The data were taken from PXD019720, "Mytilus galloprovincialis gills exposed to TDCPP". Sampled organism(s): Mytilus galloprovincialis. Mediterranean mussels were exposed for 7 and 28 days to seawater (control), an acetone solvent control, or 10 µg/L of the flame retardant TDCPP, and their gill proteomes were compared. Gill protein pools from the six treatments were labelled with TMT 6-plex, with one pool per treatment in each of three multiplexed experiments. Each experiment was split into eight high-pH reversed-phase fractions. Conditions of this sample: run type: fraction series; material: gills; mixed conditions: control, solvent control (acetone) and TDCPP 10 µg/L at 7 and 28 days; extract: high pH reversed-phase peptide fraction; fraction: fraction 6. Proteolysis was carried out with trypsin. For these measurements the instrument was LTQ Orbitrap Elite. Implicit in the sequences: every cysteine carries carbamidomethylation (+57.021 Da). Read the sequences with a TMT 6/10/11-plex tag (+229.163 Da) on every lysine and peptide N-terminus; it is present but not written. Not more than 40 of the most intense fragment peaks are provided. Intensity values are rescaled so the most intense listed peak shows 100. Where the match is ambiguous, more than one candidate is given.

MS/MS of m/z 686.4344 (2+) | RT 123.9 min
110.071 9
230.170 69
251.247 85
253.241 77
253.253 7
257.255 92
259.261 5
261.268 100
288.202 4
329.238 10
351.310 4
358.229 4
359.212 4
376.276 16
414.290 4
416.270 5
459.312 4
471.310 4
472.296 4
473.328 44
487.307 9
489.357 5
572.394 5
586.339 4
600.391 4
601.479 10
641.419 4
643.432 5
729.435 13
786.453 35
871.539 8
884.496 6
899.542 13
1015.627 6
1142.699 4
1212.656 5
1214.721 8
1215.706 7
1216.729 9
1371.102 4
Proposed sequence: VSALEGIPK
Assignment confidence: secure, 99%
Mods: only the fixed ones | Formula: C57[13C]8H112N12[15N]2O17 | Calculated monoisotopic mass: 1370.8539 Da | Error: +0.3 ppm | Share of listed intensity explained: 34% | Neutral mass: 1370.854 Da
Explained peaks: y1 (376.276) | y2 (473.328) | y4 (643.432) | b1 (329.238) | b2 (416.270) | b3 (487.307) | b4 (600.391) | b5 (729.435) | b6 (786.453) | b7 (899.542) | a3 (459.312) | a4 (572.394) | a7 (871.539) | whole tag (230.170)